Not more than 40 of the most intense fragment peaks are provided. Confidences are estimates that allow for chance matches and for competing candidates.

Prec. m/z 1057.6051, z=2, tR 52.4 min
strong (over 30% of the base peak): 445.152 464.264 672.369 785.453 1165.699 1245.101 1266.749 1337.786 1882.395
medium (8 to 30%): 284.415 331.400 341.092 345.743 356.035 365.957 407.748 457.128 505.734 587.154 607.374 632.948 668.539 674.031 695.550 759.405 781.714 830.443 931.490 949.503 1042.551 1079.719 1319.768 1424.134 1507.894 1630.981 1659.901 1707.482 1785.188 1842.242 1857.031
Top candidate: SYVASVGIATPLAVLPALESR (strong, 90%)
Calculated monoisotopic mass: 2113.1783 Da | Bonds covered: 6 of 20 | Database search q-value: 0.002 | Protein's organism: Bombyx mori
Assignments: 1165.699 y11, 672.369 y6, 1266.749 y12, 785.453 y7, 1337.786 y13, 949.503 b10, 759.405 b8-H2O, 1507.894 y15, 931.490 b10-H2O, 830.443 b9-H2O, 1319.768 y13-H2O

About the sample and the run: Sample origin: Bombyx mori. Proteogenomic reannotation of the silkworm genome using about 9.8 million mass spectra pooled from earlier proteomics analyses of many silkworm tissues (silk glands, gonads, head, brain, endocrine glands, hemolymph, fat body, embryo) of domestic silkworm and posterior silk gland of wild silkworm. Spectra were searched to find new genes, splice variants and corrected gene models. Protease: trypsin. Acquisition instrument: LTQ Orbitrap.